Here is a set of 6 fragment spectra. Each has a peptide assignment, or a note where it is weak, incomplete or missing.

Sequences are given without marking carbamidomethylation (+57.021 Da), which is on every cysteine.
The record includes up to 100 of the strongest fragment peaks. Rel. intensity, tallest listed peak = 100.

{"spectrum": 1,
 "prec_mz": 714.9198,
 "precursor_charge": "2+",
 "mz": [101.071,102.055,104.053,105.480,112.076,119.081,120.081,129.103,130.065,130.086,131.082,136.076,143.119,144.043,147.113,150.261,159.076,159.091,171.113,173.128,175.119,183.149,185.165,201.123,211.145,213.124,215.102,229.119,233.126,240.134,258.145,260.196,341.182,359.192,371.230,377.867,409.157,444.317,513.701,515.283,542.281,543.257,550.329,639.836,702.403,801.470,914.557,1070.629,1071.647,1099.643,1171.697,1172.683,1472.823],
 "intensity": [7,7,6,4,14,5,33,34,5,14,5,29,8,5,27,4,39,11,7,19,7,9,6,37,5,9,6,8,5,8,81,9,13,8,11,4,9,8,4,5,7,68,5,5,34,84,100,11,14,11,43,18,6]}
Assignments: 147.113 y1, 260.196 y2, 444.317 y4, 702.403 y6, 801.470 y7, 914.557 y8, 1171.697 y10, 159.076 b2, 258.145 b3, 359.192 b4, 515.283 b5, 129.103 y1-H2O, 130.086 y1-NH3, 240.134 b3-H2O, 341.182 b4-H2O, 131.082 a2, 173.128 int VT-CO, 201.123 int VT, 229.119 int VE, 371.230 int TK(fo)L, 102.055 immonium E
ID: TGVTK(fo)LVEEALLK, 0.90
PTMs: formylation on K5 | Precursor error: +1.0 ppm | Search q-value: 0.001 | Order not shown by the fragments: T1-G2, A10-L11

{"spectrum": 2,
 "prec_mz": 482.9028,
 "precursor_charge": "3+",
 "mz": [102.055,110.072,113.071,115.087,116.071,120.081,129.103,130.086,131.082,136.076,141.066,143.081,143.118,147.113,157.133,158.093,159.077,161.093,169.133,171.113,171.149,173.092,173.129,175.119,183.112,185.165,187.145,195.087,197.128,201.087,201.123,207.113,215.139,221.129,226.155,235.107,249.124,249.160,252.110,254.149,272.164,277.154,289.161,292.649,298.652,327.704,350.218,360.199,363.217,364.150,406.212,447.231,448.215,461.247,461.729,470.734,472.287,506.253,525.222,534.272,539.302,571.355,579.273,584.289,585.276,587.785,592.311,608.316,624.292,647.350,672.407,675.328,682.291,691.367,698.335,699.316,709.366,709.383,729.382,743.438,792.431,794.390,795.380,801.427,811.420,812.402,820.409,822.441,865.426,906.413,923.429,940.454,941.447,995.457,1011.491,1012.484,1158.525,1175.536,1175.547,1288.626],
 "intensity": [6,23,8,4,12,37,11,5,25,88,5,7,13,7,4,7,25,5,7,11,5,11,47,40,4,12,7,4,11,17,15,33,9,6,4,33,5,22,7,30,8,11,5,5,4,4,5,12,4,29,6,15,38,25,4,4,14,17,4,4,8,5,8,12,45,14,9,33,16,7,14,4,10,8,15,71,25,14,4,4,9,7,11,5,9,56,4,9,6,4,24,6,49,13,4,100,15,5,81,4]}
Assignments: 175.119 y1, 289.161 y2, 447.231 y4, 584.289 y5, 292.649 y5²⁺, 699.316 y6, 812.402 y7, 941.447 y8, 1012.484 y9, 1175.547 y10, 1288.626 y11, 159.077 b2, 272.164 b3, 158.093 y1-NH3, 682.291 y6-NH3, 794.390 y7-H2O, 795.380 y7-NH3, 923.429 y8-H2O, 995.457 y9-NH3, 579.273 y10-H2O²⁺, 141.066 b2-H2O, 254.149 b3-H2O, 131.082 a2, 173.092 int AE-CO, 173.129 int SI-CO, 183.112 int SI-H2O, 195.087 int HG, 201.087 int AE, 201.123 int SI, 207.113 int YA-CO, 235.107 int YA, 249.160 int IY-CO, 277.154 int IY, 364.150 int YAE, 102.055 immonium E, 110.072 immonium H, 136.076 immonium Y
ID: ASIYAEIN(deam)HGTNR, 0.50; ASIYAEINHGTN(deam)R, 0.35

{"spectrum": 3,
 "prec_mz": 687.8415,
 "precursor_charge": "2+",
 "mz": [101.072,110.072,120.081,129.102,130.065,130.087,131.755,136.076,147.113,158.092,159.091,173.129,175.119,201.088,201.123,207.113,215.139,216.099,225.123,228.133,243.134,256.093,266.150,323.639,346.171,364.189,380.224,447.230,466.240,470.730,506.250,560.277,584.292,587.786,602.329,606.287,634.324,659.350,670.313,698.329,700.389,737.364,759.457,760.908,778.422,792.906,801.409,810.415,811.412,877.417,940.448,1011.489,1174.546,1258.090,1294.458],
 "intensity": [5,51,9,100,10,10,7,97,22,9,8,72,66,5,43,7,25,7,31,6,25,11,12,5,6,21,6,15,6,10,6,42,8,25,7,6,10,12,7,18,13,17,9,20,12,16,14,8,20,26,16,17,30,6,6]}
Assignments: 175.119 y1, 447.230 y4, 584.292 y5, 698.329 y6, 811.412 y7, 940.448 y8, 470.730 y8²⁺, 1011.489 y9, 506.250 y9²⁺, 1174.546 y10, 587.786 y10²⁺, 201.123 b2, 364.189 b3, 158.092 y1-NH3, 346.171 b3-H2O, 659.350 b6-H2O, 173.129 a2, 201.088 int AE, 215.139 int EI-CO, 216.099 int TN, 225.123 int EI-H2O, 228.133 int IN, 243.134 int EI, 110.072 immonium H, 136.076 immonium Y
ID: SIYAEINHGTNR, 0.99
PTMs: none | Precursor error: -0.2 ppm | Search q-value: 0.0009 | Order not shown by the fragments: S1-I2, G9-N11

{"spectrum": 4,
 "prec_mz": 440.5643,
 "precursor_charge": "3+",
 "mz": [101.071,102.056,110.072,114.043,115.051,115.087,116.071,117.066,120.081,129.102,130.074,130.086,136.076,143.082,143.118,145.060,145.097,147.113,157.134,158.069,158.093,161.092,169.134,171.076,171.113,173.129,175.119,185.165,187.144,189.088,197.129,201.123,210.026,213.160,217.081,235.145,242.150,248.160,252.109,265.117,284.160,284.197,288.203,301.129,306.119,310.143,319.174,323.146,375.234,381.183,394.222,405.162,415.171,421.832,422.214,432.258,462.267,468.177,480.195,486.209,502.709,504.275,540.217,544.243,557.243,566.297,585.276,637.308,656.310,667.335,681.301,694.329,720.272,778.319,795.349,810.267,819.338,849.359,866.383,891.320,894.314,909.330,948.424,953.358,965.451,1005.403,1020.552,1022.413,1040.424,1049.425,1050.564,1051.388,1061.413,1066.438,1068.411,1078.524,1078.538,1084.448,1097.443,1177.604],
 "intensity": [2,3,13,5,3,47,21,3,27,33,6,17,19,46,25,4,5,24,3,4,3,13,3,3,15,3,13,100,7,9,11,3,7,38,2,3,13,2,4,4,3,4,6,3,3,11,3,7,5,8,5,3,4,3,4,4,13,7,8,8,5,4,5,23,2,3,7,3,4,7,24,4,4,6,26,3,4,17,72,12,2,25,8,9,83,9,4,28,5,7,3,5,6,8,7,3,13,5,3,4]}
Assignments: 147.113 y1, 310.143 y2, 381.183 y3, 544.243 y4, 681.301 y5, 795.349 y6, 866.383 y7, 965.451 y8, 1078.538 y9, 1177.604 y10, 143.082 b2, 242.150 b3, 129.102 y1-H2O, 130.086 y1-NH3, 778.319 y6-NH3, 849.359 y7-NH3, 948.424 y8-NH3, 115.087 a2, 143.118 int AV-CO, 171.113 int AV, 185.165 int VI-CO, 213.160 int VI, 252.109 int NH, 284.197 int AVI, 301.129 int HY, 323.146 int ANH, 415.171 int NHY, 422.214 int VANH, 486.209 int ANHY, 110.072 immonium H, 136.076 immonium Y
ID: AAVIVANHYAM(diox)K, 0.90
PTMs: dioxidation on M11 | Precursor error: +0.5 ppm | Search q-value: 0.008 | Order not shown by the fragments: none

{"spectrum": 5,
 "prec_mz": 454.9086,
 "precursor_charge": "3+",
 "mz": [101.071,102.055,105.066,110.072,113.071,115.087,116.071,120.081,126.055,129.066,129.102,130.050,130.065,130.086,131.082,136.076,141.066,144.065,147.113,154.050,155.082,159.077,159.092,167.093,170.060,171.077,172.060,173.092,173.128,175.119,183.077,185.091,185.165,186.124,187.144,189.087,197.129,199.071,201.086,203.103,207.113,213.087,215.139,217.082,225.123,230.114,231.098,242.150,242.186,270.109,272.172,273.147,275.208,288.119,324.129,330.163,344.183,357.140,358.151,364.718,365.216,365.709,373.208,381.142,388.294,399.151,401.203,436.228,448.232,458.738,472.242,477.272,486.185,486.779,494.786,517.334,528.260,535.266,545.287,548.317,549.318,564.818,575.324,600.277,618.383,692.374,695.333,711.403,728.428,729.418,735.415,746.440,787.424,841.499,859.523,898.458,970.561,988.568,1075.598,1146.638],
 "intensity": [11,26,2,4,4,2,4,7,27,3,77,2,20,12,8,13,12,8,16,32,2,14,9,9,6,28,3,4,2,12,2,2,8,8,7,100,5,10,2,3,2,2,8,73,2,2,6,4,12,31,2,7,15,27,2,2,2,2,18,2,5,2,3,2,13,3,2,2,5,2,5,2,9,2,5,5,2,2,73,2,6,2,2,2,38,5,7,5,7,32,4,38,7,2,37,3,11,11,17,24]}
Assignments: 147.113 y1, 275.208 y2, 388.294 y3, 517.334 y4, 618.383 y5, 746.440 y6, 859.523 y7, 988.568 y8, 494.786 y8²⁺, 1075.598 y9, 1146.638 y10, 217.082 b2, 288.119 b3, 129.102 y1-H2O, 130.086 y1-NH3, 728.428 y6-H2O, 729.418 y6-NH3, 364.718 y6-H2O²⁺, 970.561 y8-H2O, 564.818 y10-H2O²⁺, 199.071 b2-H2O, 270.109 b3-H2O, 357.140 b4-H2O, 486.185 b5-H2O, 189.087 a2, 131.082 int AS-CO, 141.066 int AS-H2O, 159.077 int AS, 173.092 int EA-CO, 183.077 int EA-H2O, 201.086 int EA, 203.103 int TE-CO, 213.087 int TE-H2O, 230.114 int QT, 231.098 int TE, 242.150 int IQ, 242.186 int LK, 344.183 int TEL, 401.203 int ASEI, 472.242 int EIQT, 101.071 immonium Q, 102.055 immonium E
ID: SEASEIQTELKK, 0.99
PTMs: none | Precursor error: +0.1 ppm | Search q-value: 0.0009 | Order not shown by the fragments: S1-E2

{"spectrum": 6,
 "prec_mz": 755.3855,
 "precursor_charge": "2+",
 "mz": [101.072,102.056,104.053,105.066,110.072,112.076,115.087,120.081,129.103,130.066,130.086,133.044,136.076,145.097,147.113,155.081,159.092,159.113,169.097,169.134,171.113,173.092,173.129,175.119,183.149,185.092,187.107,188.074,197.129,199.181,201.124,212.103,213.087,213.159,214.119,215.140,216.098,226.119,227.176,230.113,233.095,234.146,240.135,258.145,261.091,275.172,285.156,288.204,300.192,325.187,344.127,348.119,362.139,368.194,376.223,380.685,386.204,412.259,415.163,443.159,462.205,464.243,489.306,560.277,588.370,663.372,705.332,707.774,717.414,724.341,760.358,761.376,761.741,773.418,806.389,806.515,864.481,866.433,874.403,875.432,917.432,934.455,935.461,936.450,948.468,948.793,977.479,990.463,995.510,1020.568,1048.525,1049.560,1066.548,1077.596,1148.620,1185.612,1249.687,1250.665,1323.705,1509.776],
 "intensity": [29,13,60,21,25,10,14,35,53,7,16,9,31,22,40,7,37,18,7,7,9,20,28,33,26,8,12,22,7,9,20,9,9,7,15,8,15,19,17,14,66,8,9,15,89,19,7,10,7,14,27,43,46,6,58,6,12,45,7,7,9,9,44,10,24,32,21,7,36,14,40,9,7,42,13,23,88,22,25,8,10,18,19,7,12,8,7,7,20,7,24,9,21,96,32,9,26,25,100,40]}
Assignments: 147.113 y1, 275.172 y2, 376.223 y3, 489.306 y4, 588.370 y5, 717.414 y6, 864.481 y7, 1020.568 y8, 1077.596 y9, 1148.620 y10, 1249.687 y11, 261.091 b2, 362.139 b3, 129.103 y1-H2O, 130.086 y1-NH3, 258.145 y2-NH3, 344.127 b3-H2O, 415.163 b4-H2O, 233.095 a2, 212.103 int TAG-H2O, 230.113 int TAG, 285.156 int AGK(fo), 386.204 int TAGK(fo), 101.072 immonium Q, 102.056 immonium E, 104.053 immonium M, 120.081 immonium F
ID: METAGK(fo)FEVLTQK, 0.90
PTMs: formylation on K6 | Precursor error: +1.3 ppm | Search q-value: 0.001 | Order not shown by the fragments: M1-E2

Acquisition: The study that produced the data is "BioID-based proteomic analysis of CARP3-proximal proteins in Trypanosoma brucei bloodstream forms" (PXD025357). Source organism: Trypanosoma brucei. The digest was prepared with trypsin. The mass spectrometer used for acquisition was Q Exactive. Charge deconvolution was applied to those fragments whose charge was readable.